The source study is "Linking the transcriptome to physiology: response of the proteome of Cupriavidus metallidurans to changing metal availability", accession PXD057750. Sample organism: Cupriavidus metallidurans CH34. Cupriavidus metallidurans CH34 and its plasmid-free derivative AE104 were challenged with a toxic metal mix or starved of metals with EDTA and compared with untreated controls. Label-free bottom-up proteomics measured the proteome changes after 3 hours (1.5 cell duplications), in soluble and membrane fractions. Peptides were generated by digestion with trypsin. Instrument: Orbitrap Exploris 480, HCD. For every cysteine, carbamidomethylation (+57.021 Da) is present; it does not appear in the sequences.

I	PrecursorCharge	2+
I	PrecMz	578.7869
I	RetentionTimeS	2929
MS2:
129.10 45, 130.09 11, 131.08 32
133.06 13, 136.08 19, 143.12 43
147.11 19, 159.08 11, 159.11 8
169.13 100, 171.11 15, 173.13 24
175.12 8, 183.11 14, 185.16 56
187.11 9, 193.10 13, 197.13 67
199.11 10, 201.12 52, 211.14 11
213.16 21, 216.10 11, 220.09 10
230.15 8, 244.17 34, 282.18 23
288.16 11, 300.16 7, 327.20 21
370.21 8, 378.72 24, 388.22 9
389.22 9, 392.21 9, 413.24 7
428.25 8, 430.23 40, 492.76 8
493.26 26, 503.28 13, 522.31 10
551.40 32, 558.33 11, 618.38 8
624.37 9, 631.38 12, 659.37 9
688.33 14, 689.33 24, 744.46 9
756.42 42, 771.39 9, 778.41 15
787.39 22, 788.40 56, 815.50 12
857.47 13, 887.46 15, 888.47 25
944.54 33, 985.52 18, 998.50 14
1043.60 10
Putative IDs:
- SAGYCLISSAK, probability 99%
Molecular formula: C49H81N13O17S
Mass error: -0.1 ppm
Share of listed intensity explained: 20%
Species: Cupriavidus metallidurans
Observed mass: 1155.559 Da
Order not fixed by the main ion series: S1-A2, S8-A10
Peak assignments: 129.10 is y1-H2O | 130.09 is y1-NH3 | 131.08 is a2 | 136.08 is imm(Y) | 147.11 is y1 | 159.08 is b2 | 201.12 is y2-NH3 | 216.10 is b3 | 288.16 is y3-NH3 | 392.21 is y4 | 618.38 is y6 | 778.41 is y7 | 998.50 is y9